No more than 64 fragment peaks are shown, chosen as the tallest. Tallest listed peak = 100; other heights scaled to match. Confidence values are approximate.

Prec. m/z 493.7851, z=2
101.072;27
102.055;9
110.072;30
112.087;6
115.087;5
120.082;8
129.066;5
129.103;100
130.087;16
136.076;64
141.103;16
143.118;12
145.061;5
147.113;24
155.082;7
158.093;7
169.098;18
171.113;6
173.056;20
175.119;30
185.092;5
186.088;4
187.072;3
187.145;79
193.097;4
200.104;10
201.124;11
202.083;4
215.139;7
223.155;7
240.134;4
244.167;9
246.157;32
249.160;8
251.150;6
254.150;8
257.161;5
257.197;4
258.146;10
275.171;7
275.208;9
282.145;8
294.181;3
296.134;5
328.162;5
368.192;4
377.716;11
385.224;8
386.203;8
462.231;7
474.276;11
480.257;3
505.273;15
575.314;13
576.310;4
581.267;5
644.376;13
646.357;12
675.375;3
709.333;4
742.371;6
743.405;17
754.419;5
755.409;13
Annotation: 101.072 = imm. Q; 129.103 = y1-H2O; 130.087 = y1-NH3; 147.113 = y1; 187.145 = a2; 215.139 = b2; 257.161 = y2-H2O; 258.146 = y2-NH3; 275.171 = y2; 294.181 = y5^2; 328.162 = internal-AQQ; 386.203 = y3-NH3; 474.276 = y4; 644.376 = y6; 755.409 = y7-NH3
Suggested sequence: TLQGIAQQK, probability 0.99
Modifications: none; Elemental formula: C42H75N13O14; Calculated mass: 985.5556 Da; Precursor error: +0.0 ppm; Intensity explained: 39%; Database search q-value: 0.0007; Measured neutral mass: 985.556 Da; Order not fixed by the main ion series: T1-L2, A6-Q7

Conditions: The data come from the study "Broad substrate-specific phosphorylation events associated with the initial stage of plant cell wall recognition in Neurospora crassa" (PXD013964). The specimen is from Neurospora crassa. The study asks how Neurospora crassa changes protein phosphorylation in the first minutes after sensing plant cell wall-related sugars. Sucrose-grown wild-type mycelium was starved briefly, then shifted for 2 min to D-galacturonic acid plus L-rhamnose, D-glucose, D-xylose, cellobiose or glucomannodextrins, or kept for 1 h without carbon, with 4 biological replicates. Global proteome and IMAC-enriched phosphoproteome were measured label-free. Conditions of this sample: strain: FGSC 2489; genotype: wild type; medium: Vogel's salts, pre-grown on 2% sucrose; treatment: D-xylose; dose: 2 mM; time: 2 minute. Cleavage enzyme: trypsin. For these measurements the instrument was Q Exactive.